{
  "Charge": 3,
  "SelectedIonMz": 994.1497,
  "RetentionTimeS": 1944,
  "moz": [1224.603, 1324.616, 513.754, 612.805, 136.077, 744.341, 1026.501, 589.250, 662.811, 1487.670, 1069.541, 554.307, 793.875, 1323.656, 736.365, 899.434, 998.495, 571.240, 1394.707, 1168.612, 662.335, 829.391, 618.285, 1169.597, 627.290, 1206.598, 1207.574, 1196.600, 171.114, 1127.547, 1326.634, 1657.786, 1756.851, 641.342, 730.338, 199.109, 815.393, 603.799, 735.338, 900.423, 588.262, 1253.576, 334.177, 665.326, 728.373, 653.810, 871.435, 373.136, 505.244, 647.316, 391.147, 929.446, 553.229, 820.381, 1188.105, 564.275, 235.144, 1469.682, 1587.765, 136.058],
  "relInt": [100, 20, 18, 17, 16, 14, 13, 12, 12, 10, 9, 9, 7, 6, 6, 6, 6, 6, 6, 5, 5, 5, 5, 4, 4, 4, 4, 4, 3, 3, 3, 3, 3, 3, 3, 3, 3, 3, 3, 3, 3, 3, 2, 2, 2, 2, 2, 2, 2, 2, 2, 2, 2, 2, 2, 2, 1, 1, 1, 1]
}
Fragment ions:
- imm(Y), 136.08
- VA internal, 171.11
- PT internal, 199.11
- AYV internal, 334.18
- b4-H2O, 373.14
- b4, 391.15
- y11-NH3²⁺, 505.24
- y11²⁺, 513.75
- y6, 554.31
- y12²⁺, 564.28
- b6-H2O, 571.24
- b6, 589.25
- y13-H2O²⁺, 603.80
- y13²⁺, 612.81
- y7, 641.34
- y14²⁺, 662.34
- y8, 728.37
- y10, 929.45
- y11, 1026.50
- y12, 1127.55
- y26²⁺, 1196.60
- y13-H2O, 1206.60
- y13-NH3, 1207.57
- y13, 1224.60
- b14, 1253.58
- b15, 1324.62
- y15, 1394.71
- b16, 1487.67
- b18, 1657.79
- b19, 1756.85
Ranking:
* Q(deam)SSSPTPPGPTGSAAYVAVPTPNSSSPGPAGR [90%]
Molecular formula: C127H198N36O47
Calculated mass: 2979.4210 Da
Mass error: +2.1 ppm
Backbone bonds with an ion: 14 of 31
From protein: Hairy/enhancer-of-split related with YRPW motif-like protein (HEYL, Q9NQ87)
Location: 277-308
Protein's organism: Homo sapiens
Neutral mass: 2979.427 Da
Order not shown by the fragments: Q1-S4, P5-T6, P7-A14, N23-S24, P27-R32

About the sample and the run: The sample derives from Homo sapiens. The fragments were produced by HCD.